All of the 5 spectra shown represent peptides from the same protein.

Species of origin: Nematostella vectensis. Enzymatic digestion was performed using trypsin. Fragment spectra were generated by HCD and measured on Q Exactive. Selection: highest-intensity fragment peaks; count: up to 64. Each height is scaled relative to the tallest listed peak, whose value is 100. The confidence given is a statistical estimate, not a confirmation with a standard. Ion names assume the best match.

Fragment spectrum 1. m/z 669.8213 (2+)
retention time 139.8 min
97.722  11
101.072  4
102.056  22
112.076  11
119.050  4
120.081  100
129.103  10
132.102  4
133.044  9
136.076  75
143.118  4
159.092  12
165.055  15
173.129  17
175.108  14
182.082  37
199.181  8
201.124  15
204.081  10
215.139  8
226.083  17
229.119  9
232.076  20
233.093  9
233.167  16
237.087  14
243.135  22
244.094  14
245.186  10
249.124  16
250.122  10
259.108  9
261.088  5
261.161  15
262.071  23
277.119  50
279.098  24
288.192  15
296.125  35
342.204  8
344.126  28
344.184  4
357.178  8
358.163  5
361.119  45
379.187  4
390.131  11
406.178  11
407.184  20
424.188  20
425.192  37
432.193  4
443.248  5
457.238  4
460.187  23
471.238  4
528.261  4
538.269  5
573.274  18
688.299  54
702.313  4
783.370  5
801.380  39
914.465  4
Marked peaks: y1 at 182.082; y2 at 296.125; b2 at 232.076; b3 at 361.119; b4 at 460.187; b5 at 573.274; b6 at 688.299; b7 at 801.380; b8 at 914.465; y2-17 at 279.098; b7-18 at 783.370; a1 at 133.044; a2 at 204.081; a4 at 432.193; internal EVL at 342.204; internal LEN at 357.178; Imm-E at 102.056; Imm-Y at 136.076
Matches: {"C(+57.02)AEVLDILENY": 0.99}

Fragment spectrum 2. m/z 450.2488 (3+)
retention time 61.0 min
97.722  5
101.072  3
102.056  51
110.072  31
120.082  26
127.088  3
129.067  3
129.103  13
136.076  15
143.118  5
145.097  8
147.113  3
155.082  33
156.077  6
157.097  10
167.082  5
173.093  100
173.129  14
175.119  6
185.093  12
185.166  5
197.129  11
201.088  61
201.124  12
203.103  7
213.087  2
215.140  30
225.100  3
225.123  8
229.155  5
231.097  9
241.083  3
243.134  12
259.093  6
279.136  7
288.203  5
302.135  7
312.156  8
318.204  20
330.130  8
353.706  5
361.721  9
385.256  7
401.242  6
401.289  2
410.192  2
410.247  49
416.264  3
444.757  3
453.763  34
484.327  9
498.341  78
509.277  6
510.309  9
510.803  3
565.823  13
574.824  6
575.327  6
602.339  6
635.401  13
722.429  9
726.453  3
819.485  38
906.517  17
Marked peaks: y2 at 288.203; y3 at 401.289; y4 at 498.341; y5 at 635.401; y5(2+) at 318.204; y6 at 722.429; y6(2+) at 361.721; y7 at 819.485; y7(2+) at 410.247; y8 at 906.517; y8(2+) at 453.763; y9(2+) at 510.309; y10(2+) at 574.824; b2 at 201.088; b3 at 330.130; y7-18(2+) at 401.242; y8-18(2+) at 444.757; y10-18(2+) at 565.823; a2 at 173.093; a3 at 302.135; internal SP-28 at 157.097; internal SP-18 at 167.082; internal LS-28 at 173.129; internal SP at 185.093; internal LS at 201.124; internal EL-28 at 215.140; internal SH at 225.100; internal EL-18 at 225.123; internal EE-28 at 231.097; internal EE-18 at 241.083; internal EL at 243.134; internal EE at 259.093; Imm-E at 102.056; Imm-H at 110.072; y10(2+)+i at 575.327
Matches: {"AEELSPSHPIRL": 0.99}

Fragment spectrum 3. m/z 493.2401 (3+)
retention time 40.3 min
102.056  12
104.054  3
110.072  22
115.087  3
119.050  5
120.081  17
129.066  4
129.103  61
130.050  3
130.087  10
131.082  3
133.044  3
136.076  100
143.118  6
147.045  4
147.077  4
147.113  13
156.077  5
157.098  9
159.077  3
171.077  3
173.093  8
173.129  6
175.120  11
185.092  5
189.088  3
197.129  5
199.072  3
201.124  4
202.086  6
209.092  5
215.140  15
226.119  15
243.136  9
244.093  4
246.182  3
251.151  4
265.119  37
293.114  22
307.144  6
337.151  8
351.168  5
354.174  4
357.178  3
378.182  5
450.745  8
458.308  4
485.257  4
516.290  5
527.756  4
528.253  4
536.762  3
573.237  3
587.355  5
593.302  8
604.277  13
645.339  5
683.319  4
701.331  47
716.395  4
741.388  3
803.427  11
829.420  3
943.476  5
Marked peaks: y1 at 147.113; y2 at 307.144; y3 at 378.182; y5 at 604.277; y6 at 701.331; y6(2+) at 351.168; y7 at 829.420; y8 at 943.476; y9(2+) at 536.762; y10(2+) at 593.302; b2 at 293.114; y1-18 at 129.103; y1-17 at 130.087; y6-18 at 683.319; y9-18(2+) at 527.756; a2 at 265.119; internal EI-28 at 215.140; internal EI at 243.136; internal EN at 244.093; internal IEN at 357.178; Imm-E at 102.056; Imm-C(cam) at 133.044; Imm-Y at 136.076; y9-18(2+)+i at 528.253
Matches: {"YEIENKPPEAC(+57.02)K": 0.99}

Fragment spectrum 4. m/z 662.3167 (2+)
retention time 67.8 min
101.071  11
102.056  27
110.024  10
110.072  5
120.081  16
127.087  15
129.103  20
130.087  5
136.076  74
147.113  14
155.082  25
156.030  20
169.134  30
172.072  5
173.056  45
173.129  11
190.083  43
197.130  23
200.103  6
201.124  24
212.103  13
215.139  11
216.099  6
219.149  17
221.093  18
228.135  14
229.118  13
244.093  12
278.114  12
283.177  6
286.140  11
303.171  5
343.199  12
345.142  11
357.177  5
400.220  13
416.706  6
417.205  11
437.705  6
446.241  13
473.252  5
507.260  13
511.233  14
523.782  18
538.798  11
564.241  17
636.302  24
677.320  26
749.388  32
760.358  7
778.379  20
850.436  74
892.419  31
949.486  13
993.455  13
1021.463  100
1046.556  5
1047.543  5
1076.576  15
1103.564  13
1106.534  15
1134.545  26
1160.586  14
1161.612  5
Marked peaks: y2 at 190.083; y3 at 303.171; b4 at 564.241; b5 at 677.320; b6 at 778.379; b7 at 892.419; b8 at 1021.463; b8(2+) at 511.233; b9 at 1134.545; y2-18 at 172.072; y2-17 at 173.056; y3-17 at 286.140; b6-18 at 760.358; b7-18(2+) at 437.705; internal TNE at 345.142; internal NEL at 357.177; Imm-E at 102.056; Imm-Y at 136.076
Matches: {"YREDITNELNG": 0.99}

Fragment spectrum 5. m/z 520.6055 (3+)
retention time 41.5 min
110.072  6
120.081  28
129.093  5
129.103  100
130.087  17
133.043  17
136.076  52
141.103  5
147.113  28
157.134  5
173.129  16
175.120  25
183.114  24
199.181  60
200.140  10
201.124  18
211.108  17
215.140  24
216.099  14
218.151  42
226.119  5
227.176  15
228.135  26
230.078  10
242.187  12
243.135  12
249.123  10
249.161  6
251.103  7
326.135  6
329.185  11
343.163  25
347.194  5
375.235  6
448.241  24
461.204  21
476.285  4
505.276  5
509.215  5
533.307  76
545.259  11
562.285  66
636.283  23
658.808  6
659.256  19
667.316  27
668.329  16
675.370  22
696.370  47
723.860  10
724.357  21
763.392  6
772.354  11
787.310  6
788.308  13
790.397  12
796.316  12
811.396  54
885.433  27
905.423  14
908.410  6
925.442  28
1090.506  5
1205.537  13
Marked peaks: y1 at 147.113; y2 at 218.151; y3 at 347.194; y4 at 448.241; y5 at 562.285; y6 at 675.370; y7 at 790.397; y8 at 905.423; y10 at 1090.506; y11 at 1205.537; y12(2+) at 667.316; y13(2+) at 723.860; b2 at 227.176; b8 at 885.433; y1-18 at 129.103; y1-17 at 130.087; y2-18 at 200.140; y2-17 at 201.124; y3-18 at 329.185; y5-17 at 545.259; y12-17(2+) at 658.808; a2 at 199.181; internal DIN at 343.163
Matches: {"LLKDGQDDINTEAK": 0.99}

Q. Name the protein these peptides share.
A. 14-3-3 domain-containing protein (NEMVEDRAFT_v1g165473, A7S252).

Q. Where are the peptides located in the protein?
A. YREDITNELNG (88-98), CAEVLDILENY (100-110), LLKDGQDDINTEAK (111-124), AEELSPSHPIRL (165-176), YEIENKPPEACK (187-198).

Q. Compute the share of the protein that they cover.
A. covered=60; length=248 residues; coverage=24%